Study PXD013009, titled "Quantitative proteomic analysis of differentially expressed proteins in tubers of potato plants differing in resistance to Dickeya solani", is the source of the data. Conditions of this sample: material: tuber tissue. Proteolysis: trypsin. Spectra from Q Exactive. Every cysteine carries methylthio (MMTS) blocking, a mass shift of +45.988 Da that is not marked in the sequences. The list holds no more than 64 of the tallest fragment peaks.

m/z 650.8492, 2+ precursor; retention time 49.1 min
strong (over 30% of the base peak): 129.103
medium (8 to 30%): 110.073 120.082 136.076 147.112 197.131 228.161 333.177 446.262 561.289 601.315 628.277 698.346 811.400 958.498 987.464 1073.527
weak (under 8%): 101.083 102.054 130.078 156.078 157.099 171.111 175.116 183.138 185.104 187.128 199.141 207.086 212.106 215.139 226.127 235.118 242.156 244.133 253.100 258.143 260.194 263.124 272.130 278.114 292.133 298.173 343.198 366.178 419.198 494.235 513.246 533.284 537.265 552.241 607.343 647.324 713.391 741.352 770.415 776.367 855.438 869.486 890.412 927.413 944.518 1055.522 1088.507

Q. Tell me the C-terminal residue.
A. Lysine, written K.

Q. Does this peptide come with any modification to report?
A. None.

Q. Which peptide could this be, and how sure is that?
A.
1. VKDFIHDIGEK (0.99)

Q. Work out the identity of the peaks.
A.
  102.054 Imm-E
  110.073 Imm-H
  120.082 Imm-F
  129.103 y1-H2O
  147.112 y1
  258.143 y2-H2O
  333.177 y3
  343.198 b3
  366.178 int. IHD
  446.262 y4
  513.246 int. DFIH
  537.265 y9++
  561.289 y5
  601.315 y10++
  698.346 y6
  855.438 b7
  958.498 y8
  1055.522 y9-H2O
  1073.527 y9

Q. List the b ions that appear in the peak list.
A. b3 and b7.

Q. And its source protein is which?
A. Potassium transporter (KY290_035187, A0ABQ7U7C1), residues 37 to 47 (shared; other genes: 1).